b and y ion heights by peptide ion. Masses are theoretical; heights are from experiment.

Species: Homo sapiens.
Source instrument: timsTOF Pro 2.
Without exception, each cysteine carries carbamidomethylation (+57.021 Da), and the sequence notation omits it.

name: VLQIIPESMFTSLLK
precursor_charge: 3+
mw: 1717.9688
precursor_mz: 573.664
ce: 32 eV
mz: [213.160,341.218,454.302,460.313,561.361,567.386,576.802,689.886,708.429,839.470,926.502,1265.681]
intensity: [5273,5469,4336,4688,7500,7031,10000,3594,5820,2695,4102,2852]
annotation: ["b2","b3","b4","y4","y5","b5","y10^2+","y12^2+","y6","y7","y8","y11"]

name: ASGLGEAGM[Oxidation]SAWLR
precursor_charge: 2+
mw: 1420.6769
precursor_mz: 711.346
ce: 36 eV
mz: [329.182,474.282,545.319,586.283,632.352,779.387,836.408,907.445,1036.488,1093.510]
intensity: [7236,3511,10000,3831,3352,6968,6704,2607,6382,9893]
annotation: ["b4","y3","y4","b7","y5","y6","y7","y8","y9","y10"]

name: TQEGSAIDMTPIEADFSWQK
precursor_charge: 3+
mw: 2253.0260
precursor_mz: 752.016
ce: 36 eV
mz: [359.156,416.178,503.210,574.247,610.801,695.351,802.358,810.378,881.415,933.398,1010.458,1034.446,1220.595]
intensity: [6123,9215,7921,6909,10000,5111,5225,4551,8316,6069,5452,2867,6291]
annotation: ["b3","b4","b5","b6","y10^2+","y5","b8","y6","y7","b9","y8","b10","y10"]